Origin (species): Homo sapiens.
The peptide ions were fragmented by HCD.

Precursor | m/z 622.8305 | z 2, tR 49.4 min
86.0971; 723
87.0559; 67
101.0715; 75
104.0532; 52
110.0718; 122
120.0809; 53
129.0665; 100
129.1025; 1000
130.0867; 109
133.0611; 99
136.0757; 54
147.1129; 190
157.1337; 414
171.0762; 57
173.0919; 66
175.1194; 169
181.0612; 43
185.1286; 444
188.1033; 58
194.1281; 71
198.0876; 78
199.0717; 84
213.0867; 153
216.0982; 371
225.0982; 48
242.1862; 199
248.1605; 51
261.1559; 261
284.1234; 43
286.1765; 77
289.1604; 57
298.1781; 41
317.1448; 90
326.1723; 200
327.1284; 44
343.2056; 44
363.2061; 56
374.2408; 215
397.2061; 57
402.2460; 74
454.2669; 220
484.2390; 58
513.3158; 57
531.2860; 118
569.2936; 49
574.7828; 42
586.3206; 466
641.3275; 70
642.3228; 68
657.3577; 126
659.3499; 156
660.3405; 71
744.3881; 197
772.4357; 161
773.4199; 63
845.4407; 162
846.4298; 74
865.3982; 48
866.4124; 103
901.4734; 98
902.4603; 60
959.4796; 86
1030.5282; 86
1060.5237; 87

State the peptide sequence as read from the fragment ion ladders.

The precursor is at m/z 622.8305, its charge is 2+, and its neutral mass is 1243.646 Da.

The y series goes from the C-terminus, and its starting value is water plus a proton (19.018):
y1 133.0611: +114.0433 = N
y2 261.1559: +128.0948 = K
y3 374.2408: +113.0849 = L/I
y5 586.3206: +212.0798 = a gap that fits D + P (order open)
y6 657.3577: +71.0371 = A
y7 744.3881: +87.0304 = S
y8 845.4407: +101.0526 = T
y9 959.4796: +114.0389 = N
y10 1060.5237: +101.0441 = T
Mass difference, last y ion to MH+: 184.13 = a gap that fits A + L/I (order open)

The b-ion series, read from the N-terminus, with a start of 1.007 (one proton):
b2 185.1286: +184.1213 = a gap that fits A + L/I (order open)
b3 286.1765: +101.0479 = T

The steps fix [184.1213 Da]TNTSA[212.0798 Da]LKN, where a mass stands for residues that they leave open. I and L are not distinguished.

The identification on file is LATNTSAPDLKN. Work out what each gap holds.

- LA: calculated 184.121, observed 184.1213
- PD: calculated 212.080, observed 212.0798
Whole peptide: calculated 1243.641 Da, measured 1243.646.

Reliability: very high
Explained peaks: 86.0971: immonium L/I, 87.0559: immonium N, 133.0611: y1, 157.1337: a2, 185.1286: b2, 261.1559: y2, 284.1234: APD internal, 286.1765: b3, 317.1448: TNT internal, 326.1723: PDL internal, 374.2408: y3, 397.2061: APDL internal, 454.2669: PDLK internal, 484.2390: b5-17, 569.2936: y5-17, 586.3206: y5, 641.3275: b7-18, 657.3577: y6, 744.3881: y7, 845.4407: y8, 959.4796: y9, 1060.5237: y10